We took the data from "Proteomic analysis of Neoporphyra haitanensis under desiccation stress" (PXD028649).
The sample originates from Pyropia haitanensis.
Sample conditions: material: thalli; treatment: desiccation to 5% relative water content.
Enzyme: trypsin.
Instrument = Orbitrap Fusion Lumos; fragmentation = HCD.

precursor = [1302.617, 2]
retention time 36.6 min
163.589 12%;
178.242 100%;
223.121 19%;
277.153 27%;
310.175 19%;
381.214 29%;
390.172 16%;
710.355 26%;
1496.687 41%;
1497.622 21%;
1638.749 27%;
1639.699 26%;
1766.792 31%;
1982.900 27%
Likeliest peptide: YLAEFSAEADRQDAAQQSLEAYK
Conf.: good
Formula: C113H170N30O41
Theoretical neutral mass: 2603.2140 Da
Cleavages seen: 6 of 22
From protein: Uncharacterized protein (I4F81_000679, A0ACC3BJY4)
Protein positions: 369-391
Residues whose order the peaks leave open: Y1-L2, A3-D13, Q17-E20, Y22-K23
Interpreted peaks:
mz,ion
277.15,b2
310.18,y2
381.21,y3
1496.69,b13
1638.75,b15
1766.79,b16